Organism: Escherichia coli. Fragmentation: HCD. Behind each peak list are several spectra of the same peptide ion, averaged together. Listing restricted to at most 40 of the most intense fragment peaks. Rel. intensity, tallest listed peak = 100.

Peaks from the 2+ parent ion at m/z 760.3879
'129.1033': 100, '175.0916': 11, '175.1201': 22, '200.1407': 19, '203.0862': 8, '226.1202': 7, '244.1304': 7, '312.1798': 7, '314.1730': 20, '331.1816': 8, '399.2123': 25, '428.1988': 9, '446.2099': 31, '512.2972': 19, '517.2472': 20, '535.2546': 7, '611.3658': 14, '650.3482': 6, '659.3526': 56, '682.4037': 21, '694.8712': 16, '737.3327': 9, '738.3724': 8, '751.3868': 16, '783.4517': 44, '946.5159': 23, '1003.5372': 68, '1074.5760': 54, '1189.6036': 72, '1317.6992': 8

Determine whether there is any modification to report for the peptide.
Modifications to report: none.

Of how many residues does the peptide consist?
A total of 14 residues.

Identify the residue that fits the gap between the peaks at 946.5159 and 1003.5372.
It works out to 57.0213, which fits glycine (G) (residue mass 57.0215).

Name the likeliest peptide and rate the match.
MAKDAGYTAVISHR (0.99)

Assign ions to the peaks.
m/z 175.0916: a2
m/z 175.1201: y1
m/z 200.1407: internal AK
m/z 203.0862: b2
m/z 244.1304: internal KD
m/z 312.1798: y2
m/z 331.1816: b3
m/z 399.2123: y3
m/z 428.1988: b4-H2O
m/z 446.2099: b4
m/z 512.2972: y4
m/z 517.2472: b5
m/z 611.3658: y5
m/z 650.3482: y12-H2O++
m/z 659.3526: y12++
m/z 682.4037: y6
m/z 694.8712: y13++
m/z 737.3327: b7
m/z 751.3868: p-H2O++
m/z 783.4517: y7
m/z 946.5159: y8
m/z 1003.5372: y9
m/z 1074.5760: y10
m/z 1189.6036: y11
m/z 1317.6992: y12